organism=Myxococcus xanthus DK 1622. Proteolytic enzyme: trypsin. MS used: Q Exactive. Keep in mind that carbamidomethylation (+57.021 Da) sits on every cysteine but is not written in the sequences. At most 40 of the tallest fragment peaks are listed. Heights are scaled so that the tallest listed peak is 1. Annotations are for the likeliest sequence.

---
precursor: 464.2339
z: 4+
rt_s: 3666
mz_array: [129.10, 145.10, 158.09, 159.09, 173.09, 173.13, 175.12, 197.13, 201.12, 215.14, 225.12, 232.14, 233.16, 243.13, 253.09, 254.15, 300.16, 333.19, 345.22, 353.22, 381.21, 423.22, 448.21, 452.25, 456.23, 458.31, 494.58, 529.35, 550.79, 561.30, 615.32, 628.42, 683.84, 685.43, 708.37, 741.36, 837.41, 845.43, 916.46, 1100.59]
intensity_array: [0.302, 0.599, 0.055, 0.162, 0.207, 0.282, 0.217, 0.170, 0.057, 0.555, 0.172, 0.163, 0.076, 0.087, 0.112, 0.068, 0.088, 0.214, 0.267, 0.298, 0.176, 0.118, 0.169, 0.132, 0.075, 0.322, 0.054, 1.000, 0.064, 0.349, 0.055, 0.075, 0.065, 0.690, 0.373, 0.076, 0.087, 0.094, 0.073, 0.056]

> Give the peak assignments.
175.12 (y1 +R), 333.19 (y3 +SA), 448.21 (y4 +D), 561.30 (y5 +L), 708.37 (y6 +F), 845.43 (y7 +H), 423.22 (y7^2+), 916.46 (y8 +A), 1100.59 (y10 +AL), 550.79 (y10^2+), 615.32 (y11^2+ +E), 683.84 (y12^2+ +H), 456.23 (y12^3+), 741.36 (y13^2+ +D), 494.58 (y13^3+), 173.09 (b2 +TA), 158.09 (y1-NH3), 145.10 (a2)

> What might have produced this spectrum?
TATVDHEALAHFLDSAR
Chance of being right: 99%
Close rivals: none close
Probable co-eluting peptide: ELGVALLGR, charge 2, m/z 464.28; its peaks: 232.14 (y2), 243.13 (b2), 300.16 (b3), 345.22 (y3), 458.31 (y4), 529.35 (y5), 628.42 (y6), 685.43 (y7)